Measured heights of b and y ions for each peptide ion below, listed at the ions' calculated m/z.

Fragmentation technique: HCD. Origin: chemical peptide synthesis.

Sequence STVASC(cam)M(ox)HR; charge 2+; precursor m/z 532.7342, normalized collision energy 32
175.119 210 y1
189.087 530 b2
288.155 152 b3
312.178 101 y2
353.642 165 y5++
359.193 73 b4
389.160 192 y6++
438.694 405 y7++
459.213 87 y3
489.218 142 y8++
619.244 126 y4
706.276 517 y5
777.313 999 y6
876.381 370 y7

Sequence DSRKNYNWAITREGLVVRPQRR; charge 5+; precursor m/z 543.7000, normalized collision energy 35
175.119 792 y1
203.066 29 b2
244.135 28 b4++
301.156 61 b5++
359.167 41 b3
382.688 138 b6++
406.254 22 y6++
439.709 58 b7++
487.262 73 b4
489.627 95 y12+++
527.322 454 y13+++
532.749 18 b8++
551.001 999 y14+++
556.331 52 y4
601.305 116 b5
605.362 51 y10++
613.027 599 y15+++
651.041 147 y16+++
705.396 43 y17+++
764.369 63 b6
878.411 33 b7

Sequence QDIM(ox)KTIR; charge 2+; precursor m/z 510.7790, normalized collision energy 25
175.119 967 y1
244.093 549 b2
288.203 282 y2
389.236 743 y6++
389.251 309 y3
446.750 764 y7++
517.346 854 y4
664.381 673 y5
777.465 999 y6
846.439 260 b7
892.492 280 y7